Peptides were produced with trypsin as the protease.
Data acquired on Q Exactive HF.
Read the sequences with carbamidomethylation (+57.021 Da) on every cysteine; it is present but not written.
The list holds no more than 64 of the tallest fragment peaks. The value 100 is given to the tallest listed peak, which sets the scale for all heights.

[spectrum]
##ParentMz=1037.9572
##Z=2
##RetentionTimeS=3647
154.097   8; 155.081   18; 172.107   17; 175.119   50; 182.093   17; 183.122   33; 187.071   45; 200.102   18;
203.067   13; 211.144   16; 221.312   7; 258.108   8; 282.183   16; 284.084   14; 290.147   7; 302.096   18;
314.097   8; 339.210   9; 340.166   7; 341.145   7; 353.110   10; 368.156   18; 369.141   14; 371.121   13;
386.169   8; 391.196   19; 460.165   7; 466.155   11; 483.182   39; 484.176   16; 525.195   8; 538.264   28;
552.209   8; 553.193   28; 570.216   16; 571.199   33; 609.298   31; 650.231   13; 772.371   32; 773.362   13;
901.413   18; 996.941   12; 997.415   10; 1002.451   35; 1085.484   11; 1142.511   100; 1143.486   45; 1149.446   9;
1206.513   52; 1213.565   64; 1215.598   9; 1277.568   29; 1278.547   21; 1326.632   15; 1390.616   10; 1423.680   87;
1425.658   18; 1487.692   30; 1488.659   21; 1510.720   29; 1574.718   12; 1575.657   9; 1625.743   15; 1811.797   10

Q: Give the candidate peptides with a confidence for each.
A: QAGEDSPLAGM[+15.9949]TEYAFTDR
Estimated confidence: 99%
Lower-ranked matches: none

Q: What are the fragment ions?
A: 172.107 is a2+; 175.119 is y1+; 182.093 is b2-H2O+; 187.071 is int GE; 200.102 is b2+; 203.067 is int DS; 211.144 is int PL; 258.108 is int AGE; 282.183 is int PLA; 290.147 is y2+; 368.156 is b4-H2O+; 369.141 is b4-NH3+; 386.169 is b4+; 391.196 is y3+; 483.182 is b5-H2O+; 484.176 is b5-NH3+; 538.264 is y4+; 570.216 is b6-H2O+; 571.199 is b6-NH3+; 609.298 is y5+; 772.371 is y6+; 901.413 is y7+; 1002.451 is y8+; 1142.511 is y10-CH4SO+; 1206.513 is y10+; 1277.568 is y11+; 1326.632 is y12-CH4SO+; 1390.616 is y12+; 1423.680 is y13-CH4SO+; 1487.692 is y13+; 1510.720 is y14-CH4SO+; 1574.718 is y14+; 1625.743 is y15-CH4SO+

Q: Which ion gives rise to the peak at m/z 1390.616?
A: The peak at m/z 1390.616 is the ion y12+, which here means the last 12 residues (LAGMTEYAFTDR), charge 1+.